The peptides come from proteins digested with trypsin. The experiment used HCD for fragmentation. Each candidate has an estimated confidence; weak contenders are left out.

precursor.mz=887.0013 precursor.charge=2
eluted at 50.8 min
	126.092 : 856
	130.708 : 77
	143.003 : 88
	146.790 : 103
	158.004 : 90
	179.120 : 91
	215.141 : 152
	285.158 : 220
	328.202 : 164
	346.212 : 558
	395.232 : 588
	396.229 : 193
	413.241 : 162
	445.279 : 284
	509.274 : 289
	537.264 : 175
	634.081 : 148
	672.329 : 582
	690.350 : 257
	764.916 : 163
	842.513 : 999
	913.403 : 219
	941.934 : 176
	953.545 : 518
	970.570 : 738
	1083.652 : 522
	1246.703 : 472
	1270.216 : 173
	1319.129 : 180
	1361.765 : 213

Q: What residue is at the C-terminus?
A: Lysine (K)

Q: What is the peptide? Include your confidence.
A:
1) (ac)-EIKNYIQGINLVQAK (very strong)

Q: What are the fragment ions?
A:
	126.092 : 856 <?>
	130.708 : 77 <?>
	143.003 : 88 <?>
	146.790 : 103 <?>
	158.004 : 90 <?>
	179.120 : 91 <?>
	215.141 : 152 <?>
	285.158 : 220 <int. GIN>
	328.202 : 164 <y3-H2O>
	346.212 : 558 <y3>
	395.232 : 588 <b3-H2O>
	396.229 : 193 <?>
	413.241 : 162 <b3>
	445.279 : 284 <y4>
	509.274 : 289 <b4-H2O>
	537.264 : 175 <?>
	634.081 : 148 <?>
	672.329 : 582 <b5-H2O>
	690.350 : 257 <b5>
	764.916 : 163 <?>
	842.513 : 999 <y8>
	913.403 : 219 <?>
	941.934 : 176 <?>
	953.545 : 518 <y9-NH3>
	970.570 : 738 <y9>
	1083.652 : 522 <y10>
	1246.703 : 472 <?>
	1270.216 : 173 <?>
	1319.129 : 180 <?>
	1361.765 : 213 <?>

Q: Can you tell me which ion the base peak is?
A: The ion at m/z 842.513 is y8, corresponding to the last 8 residues (GINLVQAK), charge 1+.

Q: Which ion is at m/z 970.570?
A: That peak, m/z 970.570, is y9: the last 9 residues (QGINLVQAK), charge 1+.

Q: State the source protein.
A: Large ribosomal subunit protein bL12m (MRPL12, P52815), residues 148 to 162.

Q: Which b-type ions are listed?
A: b3 and b5.